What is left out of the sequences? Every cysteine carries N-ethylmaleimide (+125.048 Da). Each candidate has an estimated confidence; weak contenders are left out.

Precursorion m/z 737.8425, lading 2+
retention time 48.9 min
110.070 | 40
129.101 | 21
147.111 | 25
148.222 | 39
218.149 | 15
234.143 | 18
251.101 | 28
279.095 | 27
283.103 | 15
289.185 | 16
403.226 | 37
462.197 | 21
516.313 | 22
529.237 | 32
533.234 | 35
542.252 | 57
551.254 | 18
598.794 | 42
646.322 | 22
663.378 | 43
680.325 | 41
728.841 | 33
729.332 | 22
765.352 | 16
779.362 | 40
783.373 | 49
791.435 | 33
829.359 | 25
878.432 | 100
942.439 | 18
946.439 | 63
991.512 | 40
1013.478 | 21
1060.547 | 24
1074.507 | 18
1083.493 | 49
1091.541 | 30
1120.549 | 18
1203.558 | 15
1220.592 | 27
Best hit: DYLHYHIACSK, 99%
Modified residues: only the fixed ones; Molecular formula: C67H95N17O19S; Share of listed intensity explained: 52%; Cleavages seen: 10 of 10; Order not fixed by the main ion series: none
Annotated peaks: 946.439 = y(7); 542.252 = y(8)^2; 1083.493 = y(8); 783.373 = y(6); 598.794 = y(9)^2; 680.325 = y(10)^2; 110.070 = imm(H); 533.234 = y(4); 529.237 = b(4); 251.101 = a(2); 279.095 = b(2); 147.111 = y(1); 829.359 = b(6); 646.322 = y(5); 729.332 = precursor-NH3^2; 462.197 = y(3); 129.101 = y(1)-H2O; 1013.478 = b(8); 942.439 = b(7); 234.143 = y(2)

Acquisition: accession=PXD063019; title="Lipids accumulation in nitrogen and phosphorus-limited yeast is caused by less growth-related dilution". Species listed for the study: Yarrowia lipolytica and Rhodotorula toruloides. Recorded for this sample: strain: IFO0880; material: cells; method: label-free data-dependent acquisition, Orbitrap Fusion Lumos. The protein sample was treated with trypsin for digestion. Fragmentation type: HCD.